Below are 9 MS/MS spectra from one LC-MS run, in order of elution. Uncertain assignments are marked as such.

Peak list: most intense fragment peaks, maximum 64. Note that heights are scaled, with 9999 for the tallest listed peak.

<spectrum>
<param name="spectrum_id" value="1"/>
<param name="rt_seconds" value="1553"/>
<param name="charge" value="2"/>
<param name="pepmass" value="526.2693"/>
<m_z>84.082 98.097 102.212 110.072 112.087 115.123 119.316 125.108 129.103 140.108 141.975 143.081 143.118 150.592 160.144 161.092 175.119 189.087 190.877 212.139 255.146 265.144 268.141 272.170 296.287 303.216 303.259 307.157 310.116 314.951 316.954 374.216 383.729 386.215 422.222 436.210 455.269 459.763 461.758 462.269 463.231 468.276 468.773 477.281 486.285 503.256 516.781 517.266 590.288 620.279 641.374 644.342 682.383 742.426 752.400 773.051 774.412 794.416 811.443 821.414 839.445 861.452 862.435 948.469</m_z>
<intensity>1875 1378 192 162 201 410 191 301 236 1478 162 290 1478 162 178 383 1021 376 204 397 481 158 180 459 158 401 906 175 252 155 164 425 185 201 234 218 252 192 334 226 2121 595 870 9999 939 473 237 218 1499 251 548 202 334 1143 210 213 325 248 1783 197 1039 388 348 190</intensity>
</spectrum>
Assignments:
  112.087 Imm-R-NH3
  161.092 a_2
  175.119 y_1
  189.087 b_2
  374.216 y_4
  422.222 y_8-H2O^2
  503.256 y_5
  590.288 y_6
  774.412 y_7
  861.452 y_8
  948.469 y_9
Sequences that fit:
* TSSK[Propionyl]SEAGAR as its M+2 isotope [about even, 40%]

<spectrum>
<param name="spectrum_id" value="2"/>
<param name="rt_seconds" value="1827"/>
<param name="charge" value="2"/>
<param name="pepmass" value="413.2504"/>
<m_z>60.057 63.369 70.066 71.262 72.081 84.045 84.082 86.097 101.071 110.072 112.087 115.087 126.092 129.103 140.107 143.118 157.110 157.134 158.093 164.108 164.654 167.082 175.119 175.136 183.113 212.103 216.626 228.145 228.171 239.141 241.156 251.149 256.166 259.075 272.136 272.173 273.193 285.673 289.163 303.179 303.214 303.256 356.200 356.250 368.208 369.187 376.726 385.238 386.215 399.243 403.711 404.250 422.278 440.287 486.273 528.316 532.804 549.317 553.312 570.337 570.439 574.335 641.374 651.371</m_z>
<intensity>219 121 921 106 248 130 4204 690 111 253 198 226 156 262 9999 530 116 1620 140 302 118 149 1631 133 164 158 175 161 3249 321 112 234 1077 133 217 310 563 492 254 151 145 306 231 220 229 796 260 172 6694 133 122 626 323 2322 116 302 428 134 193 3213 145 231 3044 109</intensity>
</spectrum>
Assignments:
  70.066 Imm-P
  86.097 Imm-L/I
  112.087 Imm-R-NH3
  157.110 y_1-H2O
  157.134 a_1
  158.093 y_1-NH3
  175.119 y_1
  212.103 int. NP
  228.171 a_2
  239.141 b_2-NH3
  256.166 b_2
  272.173 y_2
  285.673 y_5^2
  368.208 y_3-H2O
  369.187 y_3-NH3
  386.215 y_3
  404.250 precursor-H2O^2
  422.278 b_4-H2O
  440.287 b_4
  553.312 y_5-NH3
  570.337 y_5
  641.374 y_6
Sequences that fit:
* K[Propionyl]ALANPR [highly likely, 85%]

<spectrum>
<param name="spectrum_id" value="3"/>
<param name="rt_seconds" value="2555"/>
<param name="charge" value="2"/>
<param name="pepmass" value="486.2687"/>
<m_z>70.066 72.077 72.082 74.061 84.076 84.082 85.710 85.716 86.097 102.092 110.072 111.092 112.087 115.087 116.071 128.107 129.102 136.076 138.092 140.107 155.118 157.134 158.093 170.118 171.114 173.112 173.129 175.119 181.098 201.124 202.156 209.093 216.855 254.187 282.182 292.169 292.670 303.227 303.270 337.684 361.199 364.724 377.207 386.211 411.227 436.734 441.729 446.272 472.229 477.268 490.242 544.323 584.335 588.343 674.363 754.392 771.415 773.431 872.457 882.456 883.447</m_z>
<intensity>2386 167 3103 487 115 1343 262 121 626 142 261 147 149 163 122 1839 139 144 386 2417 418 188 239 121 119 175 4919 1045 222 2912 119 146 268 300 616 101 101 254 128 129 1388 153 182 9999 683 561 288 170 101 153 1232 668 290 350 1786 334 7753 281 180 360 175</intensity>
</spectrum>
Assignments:
  70.066 Imm-P
  72.082 Imm-V
  74.061 Imm-T
  112.087 Imm-R-NH3
  158.093 y_1-NH3
  173.129 a_2
  175.119 y_1
  201.124 b_2
  254.187 int. PK[Propionyl]-CO
  282.182 int. PK[Propionyl]
  337.684 y_4^2
  361.199 y_2
  377.207 y_5-H2O^2
  386.211 y_5^2
  411.227 int. PK[Propionyl]E
  436.734 y_6^2
  472.229 y_3-H2O
  477.268 precursor-H2O^2
  490.242 y_3
  674.363 y_4
  754.392 y_5-NH3
  771.415 y_5
  872.457 y_6
Sequences that fit:
* VTPK[Propionyl]EWR [highly likely, 90%]

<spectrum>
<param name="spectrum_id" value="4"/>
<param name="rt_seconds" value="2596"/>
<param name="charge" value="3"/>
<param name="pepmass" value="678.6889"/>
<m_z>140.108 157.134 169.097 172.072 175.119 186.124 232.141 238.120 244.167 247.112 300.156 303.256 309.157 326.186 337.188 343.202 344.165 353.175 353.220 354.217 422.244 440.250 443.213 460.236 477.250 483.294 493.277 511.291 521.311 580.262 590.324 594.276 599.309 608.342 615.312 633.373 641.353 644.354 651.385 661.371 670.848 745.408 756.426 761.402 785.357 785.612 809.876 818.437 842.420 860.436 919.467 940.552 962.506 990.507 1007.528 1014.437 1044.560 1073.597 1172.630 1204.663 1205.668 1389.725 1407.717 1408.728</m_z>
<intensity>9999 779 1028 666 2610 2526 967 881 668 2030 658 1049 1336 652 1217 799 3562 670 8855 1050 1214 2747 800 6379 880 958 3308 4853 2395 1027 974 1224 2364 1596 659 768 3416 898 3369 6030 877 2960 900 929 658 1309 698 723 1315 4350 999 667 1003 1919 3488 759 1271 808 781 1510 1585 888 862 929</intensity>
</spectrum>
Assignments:
  175.119 y_1
  232.141 y_2
  443.213 y_4-NH3
  460.236 y_4
  644.354 y_5
  745.408 y_6
  761.402 b_6
  842.420 y_7-H2O
  860.436 y_7
  919.467 b_8
  962.506 a_9
  990.507 b_9
  1044.560 y_8
  1172.630 y_10
Sequences that fit:
* YLREQATGAK[Propionyl]DTK[Propionyl]PMGR [highly likely, 90%]

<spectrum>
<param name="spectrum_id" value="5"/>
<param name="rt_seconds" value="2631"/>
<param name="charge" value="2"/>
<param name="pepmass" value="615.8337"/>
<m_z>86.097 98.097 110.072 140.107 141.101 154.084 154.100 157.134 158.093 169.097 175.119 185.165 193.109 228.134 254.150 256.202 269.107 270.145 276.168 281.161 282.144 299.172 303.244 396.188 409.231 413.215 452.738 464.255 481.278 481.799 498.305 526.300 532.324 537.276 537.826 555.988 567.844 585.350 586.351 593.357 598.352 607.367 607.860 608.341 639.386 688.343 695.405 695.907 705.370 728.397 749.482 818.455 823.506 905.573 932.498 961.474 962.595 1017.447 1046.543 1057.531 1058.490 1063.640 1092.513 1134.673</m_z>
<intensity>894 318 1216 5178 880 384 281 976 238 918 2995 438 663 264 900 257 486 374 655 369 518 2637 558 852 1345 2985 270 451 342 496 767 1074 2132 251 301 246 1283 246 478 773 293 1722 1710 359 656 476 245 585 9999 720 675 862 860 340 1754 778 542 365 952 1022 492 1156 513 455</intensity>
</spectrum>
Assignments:
  86.097 Imm-L/I
  141.101 int. PA-CO
  157.134 a_1
  158.093 y_1-NH3
  169.097 int. PA
  175.119 y_1
  228.134 int. NI
  276.168 y_2
  281.161 b_2-H2O
  282.144 b_2-NH3
  299.172 b_2
  396.188 b_3-NH3
  413.215 b_3
  498.305 a_4
  526.300 b_4
  537.276 y_4
  688.343 y_6-NH3
  705.370 y_6
  818.455 y_7
  932.498 y_8
  1046.543 y_9
Sequences that fit:
* K[Propionyl]NNIPANFTR [highly likely, 85%]

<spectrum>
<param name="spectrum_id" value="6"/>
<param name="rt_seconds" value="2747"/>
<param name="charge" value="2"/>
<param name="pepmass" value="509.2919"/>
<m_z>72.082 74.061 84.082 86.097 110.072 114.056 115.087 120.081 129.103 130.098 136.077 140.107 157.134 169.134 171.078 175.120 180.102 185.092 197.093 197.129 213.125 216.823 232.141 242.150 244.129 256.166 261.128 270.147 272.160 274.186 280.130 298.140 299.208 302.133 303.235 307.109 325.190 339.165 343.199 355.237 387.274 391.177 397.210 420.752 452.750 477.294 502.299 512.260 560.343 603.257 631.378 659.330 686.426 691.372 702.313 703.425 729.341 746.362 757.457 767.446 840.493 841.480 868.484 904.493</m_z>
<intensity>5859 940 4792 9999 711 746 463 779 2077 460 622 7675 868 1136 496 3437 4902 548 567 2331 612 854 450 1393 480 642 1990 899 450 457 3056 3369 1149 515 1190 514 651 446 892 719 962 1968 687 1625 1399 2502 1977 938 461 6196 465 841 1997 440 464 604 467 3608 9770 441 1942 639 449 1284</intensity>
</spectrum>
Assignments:
  72.082 Imm-V
  86.097 Imm-L/I
  175.120 y_1
  197.129 b_2-CH4SO
  261.128 b_2
  274.186 y_2
  387.274 y_3
  420.752 y_7-CH4SO^2
  452.750 y_7^2
  477.294 precursor-CH4SO^2
  502.299 y_4
  686.426 y_5
  757.457 y_6
  840.493 y_7-CH4SO
  904.493 y_7
Sequences that fit:
* IM[Oxidation]AK[Propionyl]DLVR [highly likely, 90%]

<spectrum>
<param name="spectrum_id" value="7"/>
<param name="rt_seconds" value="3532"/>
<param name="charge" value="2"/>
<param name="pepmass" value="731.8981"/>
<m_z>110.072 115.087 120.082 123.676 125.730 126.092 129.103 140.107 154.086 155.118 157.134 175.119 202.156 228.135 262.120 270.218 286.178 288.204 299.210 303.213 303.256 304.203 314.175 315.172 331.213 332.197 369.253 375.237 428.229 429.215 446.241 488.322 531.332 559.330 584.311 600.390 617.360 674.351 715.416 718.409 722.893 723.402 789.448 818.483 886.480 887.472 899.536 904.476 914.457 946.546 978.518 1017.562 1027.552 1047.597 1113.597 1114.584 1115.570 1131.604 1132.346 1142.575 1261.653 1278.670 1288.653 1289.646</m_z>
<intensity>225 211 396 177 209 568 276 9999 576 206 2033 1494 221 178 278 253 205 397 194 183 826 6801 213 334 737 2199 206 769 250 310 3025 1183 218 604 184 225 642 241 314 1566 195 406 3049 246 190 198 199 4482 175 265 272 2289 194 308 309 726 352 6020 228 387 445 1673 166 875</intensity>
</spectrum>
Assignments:
  120.082 Imm-F
  157.134 a_1
  175.119 y_1
  228.135 int. NL
  262.120 int. FN
  288.204 y_2
  304.203 a_2
  315.172 b_2-NH3
  332.197 b_2
  375.237 y_3
  428.229 b_3-H2O
  429.215 b_3-NH3
  446.241 b_3
  488.322 y_4
  531.332 a_4
  559.330 b_4
  617.360 y_5
  674.351 b_5
  718.409 y_6
  722.893 precursor-H2O^2
  789.448 y_7
  904.476 y_8
  1017.562 y_9
  1113.597 y_10-H2O
  1114.584 y_10-NH3
  1131.604 y_10
  1261.653 y_11-NH3
  1278.670 y_11
Sequences that fit:
* K[Propionyl]FNLDATELSIR [highly likely, 90%]

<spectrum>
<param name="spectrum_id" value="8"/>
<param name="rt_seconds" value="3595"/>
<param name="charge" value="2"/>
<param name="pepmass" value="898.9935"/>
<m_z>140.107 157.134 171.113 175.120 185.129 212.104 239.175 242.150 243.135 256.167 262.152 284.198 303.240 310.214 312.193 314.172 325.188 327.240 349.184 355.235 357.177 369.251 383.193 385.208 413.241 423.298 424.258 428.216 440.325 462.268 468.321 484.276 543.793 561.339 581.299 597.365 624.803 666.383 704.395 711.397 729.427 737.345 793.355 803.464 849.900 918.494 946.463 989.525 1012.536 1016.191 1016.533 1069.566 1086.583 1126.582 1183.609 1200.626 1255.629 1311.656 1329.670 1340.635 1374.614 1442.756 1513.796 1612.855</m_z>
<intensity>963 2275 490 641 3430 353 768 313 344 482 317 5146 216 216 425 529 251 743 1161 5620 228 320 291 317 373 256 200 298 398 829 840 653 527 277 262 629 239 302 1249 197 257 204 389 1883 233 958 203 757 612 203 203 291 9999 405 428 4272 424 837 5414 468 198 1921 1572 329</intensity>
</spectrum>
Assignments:
  175.120 y_1
  242.150 b_2
  314.172 int. LEA
  327.240 a_3
  355.235 b_3
  413.241 int. ILEG
  440.325 a_4
  468.321 b_4
  597.365 b_5
  1126.582 y_9-NH3
  1183.609 y_10-NH3
  1200.626 y_10
  1311.656 y_11-H2O
  1329.670 y_11
  1442.756 y_12
Sequences that fit:
* QLILEGK[Lactyl]DPDLEAKR [less likely, 25%]
* QLILEGKDPDLEAK[Lactyl]R [less likely, 15%]

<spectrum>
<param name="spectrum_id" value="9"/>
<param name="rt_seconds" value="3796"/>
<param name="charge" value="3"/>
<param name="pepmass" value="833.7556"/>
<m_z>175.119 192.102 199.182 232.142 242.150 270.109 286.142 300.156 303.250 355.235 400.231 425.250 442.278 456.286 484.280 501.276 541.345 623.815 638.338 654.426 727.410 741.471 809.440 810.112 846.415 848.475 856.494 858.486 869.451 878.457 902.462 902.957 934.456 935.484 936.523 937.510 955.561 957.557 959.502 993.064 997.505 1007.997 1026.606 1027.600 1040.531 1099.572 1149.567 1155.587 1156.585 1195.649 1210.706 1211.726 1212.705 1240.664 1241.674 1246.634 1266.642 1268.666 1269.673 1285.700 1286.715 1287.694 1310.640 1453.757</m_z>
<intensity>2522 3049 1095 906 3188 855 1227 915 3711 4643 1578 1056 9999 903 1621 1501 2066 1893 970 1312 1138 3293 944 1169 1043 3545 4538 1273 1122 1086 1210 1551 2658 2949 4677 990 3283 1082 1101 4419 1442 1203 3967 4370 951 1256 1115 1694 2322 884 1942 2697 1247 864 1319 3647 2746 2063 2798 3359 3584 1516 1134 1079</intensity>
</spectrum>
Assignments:
  175.119 y_1
  242.150 b_2
  300.156 int. GLE
  355.235 b_3
  400.231 y_3
  484.280 b_4
  501.276 y_4
  638.338 y_5
  848.475 y_7
  902.462 y_16-CH4SO^2
  902.957 y_16-CH4SO^2 iso1
  934.456 y_16^2
  1007.997 y_17^2
Sequences that fit:
* K[Propionyl]GLEFPMTDLDM[Oxidation]LSPIHTPQR as its M+1 isotope [more likely than not, 70%]
* K[Propionyl]GLEFPM[Oxidation]TDLDMLSPIHTPQR as its M+1 isotope [less likely, 5%]

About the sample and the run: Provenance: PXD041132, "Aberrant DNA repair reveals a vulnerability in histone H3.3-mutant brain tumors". Source species: Homo sapiens. Experimental condition: strain: U2OS; material: cells (histone gel bands from total extract). Digestion protease: trypsin. Acquired on Q Exactive HF with HCD.